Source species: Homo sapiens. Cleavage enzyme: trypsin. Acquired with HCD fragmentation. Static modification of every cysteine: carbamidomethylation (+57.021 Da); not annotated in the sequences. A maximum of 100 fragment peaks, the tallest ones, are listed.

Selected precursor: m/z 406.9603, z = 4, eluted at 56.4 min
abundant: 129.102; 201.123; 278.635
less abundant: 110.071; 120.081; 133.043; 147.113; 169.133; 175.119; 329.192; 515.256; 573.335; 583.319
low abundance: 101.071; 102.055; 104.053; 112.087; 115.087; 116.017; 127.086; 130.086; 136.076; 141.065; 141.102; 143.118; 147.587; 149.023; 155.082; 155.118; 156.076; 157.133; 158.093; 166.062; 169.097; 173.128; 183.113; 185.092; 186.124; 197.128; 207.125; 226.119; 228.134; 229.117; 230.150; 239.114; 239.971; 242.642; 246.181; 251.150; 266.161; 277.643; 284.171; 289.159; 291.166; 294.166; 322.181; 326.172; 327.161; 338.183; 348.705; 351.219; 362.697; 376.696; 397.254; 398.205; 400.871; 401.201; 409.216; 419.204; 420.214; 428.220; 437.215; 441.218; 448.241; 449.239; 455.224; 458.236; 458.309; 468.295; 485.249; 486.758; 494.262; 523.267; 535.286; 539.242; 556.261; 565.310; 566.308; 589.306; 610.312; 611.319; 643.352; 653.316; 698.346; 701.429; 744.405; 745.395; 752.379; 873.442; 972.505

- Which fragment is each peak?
  175.119 y1 +R
329.192 y3 +GP
458.236 y4 +E
515.256 y5 +G
643.352 y6 +K
322.181 y6²⁺
744.405 y7 +T
873.442 y8 +E
972.505 y9 +V
486.758 y9²⁺
535.286 y10²⁺ +P
294.166 b2 +HR
147.587 b2²⁺
556.261 b4 +FD
278.635 b4²⁺
653.316 b5 +P
327.161 b5²⁺
752.379 b6 +V
376.696 b6²⁺
441.218 b7²⁺ +E
158.093 y1-NH3
428.220 y8-H2O²⁺
326.172 int. PVE
419.204 int. RFD
102.055 imm E
110.071 imm H
112.087 imm R-NH3
120.081 imm F

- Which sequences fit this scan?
  1. HRFDPVETKGEGPR, probability 0.99

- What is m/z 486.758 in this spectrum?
  m/z: 486.758 | Ion: y9²⁺ | Description: the last 9 residues (VETKGEGPR), charge 2+

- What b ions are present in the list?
  b2, b4, b5, b6 and b7.